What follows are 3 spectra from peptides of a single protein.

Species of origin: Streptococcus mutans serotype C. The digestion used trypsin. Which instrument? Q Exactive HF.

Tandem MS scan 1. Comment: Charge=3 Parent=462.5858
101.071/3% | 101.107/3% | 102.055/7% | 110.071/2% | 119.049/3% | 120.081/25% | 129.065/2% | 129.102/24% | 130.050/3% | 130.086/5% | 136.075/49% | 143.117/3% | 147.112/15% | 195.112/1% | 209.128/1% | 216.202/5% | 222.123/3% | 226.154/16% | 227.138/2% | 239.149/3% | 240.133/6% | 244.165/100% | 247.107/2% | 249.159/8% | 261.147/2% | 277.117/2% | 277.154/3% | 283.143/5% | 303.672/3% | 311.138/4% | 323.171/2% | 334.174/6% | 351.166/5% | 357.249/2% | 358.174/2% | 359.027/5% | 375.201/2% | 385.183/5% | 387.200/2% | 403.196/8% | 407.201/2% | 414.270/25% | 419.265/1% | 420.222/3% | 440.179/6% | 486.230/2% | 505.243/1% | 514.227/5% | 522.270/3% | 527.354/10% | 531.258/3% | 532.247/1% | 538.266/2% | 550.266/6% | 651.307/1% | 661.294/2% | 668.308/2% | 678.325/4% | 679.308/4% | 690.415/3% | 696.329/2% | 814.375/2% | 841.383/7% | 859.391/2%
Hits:
  QKYFEYIGIPK (prob. 0.99)
Ion assignments: y1 +K = 147.11, y2 +P = 244.17, y3 +I = 357.25, y4 +G = 414.27, y5 +I = 527.35, y6 +Y = 690.42, b3 +QKY = 420.22, b5 +FE = 696.33, b6 +Y = 859.39, y1-H2O = 129.10, y1-NH3 = 130.09, y2-H2O = 226.15, y2-NH3 = 227.14, b2-H2O = 239.15, b2-NH3 = 240.13, b2-H2O++ = 120.08, b3-NH3 = 403.20, b4-NH3 = 550.27, b5-H2O = 678.33, b5-NH3 = 679.31, b6-H2O = 841.38, a1 = 101.07, int(YI-CO) = 249.16, int(FE) = 277.12, int(YI) = 277.15, int(YF-CO) = 283.14, int(YF) = 311.14, int(YIG) = 334.17, int(YFE) = 440.18, immonium K = 101.11, immonium E = 102.06, immonium Y = 136.08

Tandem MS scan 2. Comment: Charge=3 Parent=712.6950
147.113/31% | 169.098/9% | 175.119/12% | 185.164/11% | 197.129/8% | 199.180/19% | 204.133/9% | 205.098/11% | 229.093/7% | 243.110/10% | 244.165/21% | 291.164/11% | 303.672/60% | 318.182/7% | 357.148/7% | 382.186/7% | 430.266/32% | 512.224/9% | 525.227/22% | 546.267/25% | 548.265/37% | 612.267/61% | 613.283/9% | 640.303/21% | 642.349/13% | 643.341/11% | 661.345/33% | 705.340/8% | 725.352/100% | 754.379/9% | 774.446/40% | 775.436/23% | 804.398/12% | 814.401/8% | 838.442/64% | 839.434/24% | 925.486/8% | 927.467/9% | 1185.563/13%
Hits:
  FGINNPVSNQNIILSSM[+15.9949]SGK (prob. 0.99)
Ion assignments: y1 +K = 147.11, y2 +G = 204.13, y3 +S = 291.16, y5 +SM[+15.9949] = 525.23, y6 +S = 612.27, y7 +L = 725.35, y8 +I = 838.44, b2 +FG = 205.10, b3 +I = 318.18, b5 +NN = 546.27, b11 = 1185.56, y6-CH4SO = 548.27, int(PV) = 197.13, int(NN) = 229.09, int(NQ) = 243.11, int(NQN) = 357.15, int(PVSNQN) = 640.30
Probable co-eluting peptide: LQHYYVVYGSQNNQLIIGDPDPSVK (4+, m/z 712.61): y4 = 430.27, y6 = 642.35, b5 = 705.34, b6 = 804.40

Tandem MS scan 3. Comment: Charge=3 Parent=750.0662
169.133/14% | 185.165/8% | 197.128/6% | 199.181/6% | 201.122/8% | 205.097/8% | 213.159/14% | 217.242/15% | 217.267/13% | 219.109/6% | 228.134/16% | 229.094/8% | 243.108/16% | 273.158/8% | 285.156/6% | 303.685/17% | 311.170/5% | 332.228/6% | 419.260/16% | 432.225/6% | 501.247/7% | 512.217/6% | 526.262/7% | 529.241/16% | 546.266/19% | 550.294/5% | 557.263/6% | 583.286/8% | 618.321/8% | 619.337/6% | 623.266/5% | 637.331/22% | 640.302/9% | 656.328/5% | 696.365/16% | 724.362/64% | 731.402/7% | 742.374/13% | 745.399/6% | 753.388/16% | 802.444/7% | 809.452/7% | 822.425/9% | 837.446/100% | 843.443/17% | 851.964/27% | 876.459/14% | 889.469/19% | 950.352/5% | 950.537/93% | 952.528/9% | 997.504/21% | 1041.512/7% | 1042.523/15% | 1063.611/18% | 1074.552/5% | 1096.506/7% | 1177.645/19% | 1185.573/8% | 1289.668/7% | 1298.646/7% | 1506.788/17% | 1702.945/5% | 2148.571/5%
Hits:
  FGINNPVSNQNIILSSMSGKK (prob. 0.99)
Ion assignments: y3 +GKK = 332.23, y4 +S = 419.26, y5 +M = 550.29, y6 +S = 637.33, y7 +S = 724.36, y8 +L = 837.45, y9 +I = 950.54, y10 +I = 1063.61, y11 +N = 1177.65, y14 +SNQ = 1506.79, y16++ +PV = 851.96, b2 +FG = 205.10, b4 +IN = 432.23, b5 +N = 546.27, b7 +PV = 742.37, b11 = 1185.57, b12 +I = 1298.65, y14-NH3++ = 745.40, y16-NH3++ = 843.44, b5-NH3 = 529.24, b20-H2O++ = 1042.52, int(PV-CO) = 169.13, int(PV) = 197.13, int(LS) = 201.12, int(IN) = 228.13, int(NN) = 229.09, int(NQ) = 243.11, int(GIN) = 285.16, int(NPV) = 311.17, int(PVSNQ) = 526.26, int(PVSNQN) = 640.30

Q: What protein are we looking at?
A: YfhO family protein (IGS65_007125, A0AAX1K1T0).

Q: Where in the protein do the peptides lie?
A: FGINNPVSNQNIILSSMSGK (714-733), FGINNPVSNQNIILSSMSGKK (714-734), QKYFEYIGIPK (735-745).

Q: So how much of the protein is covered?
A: They account for 32 of the protein's 974 residues (3%).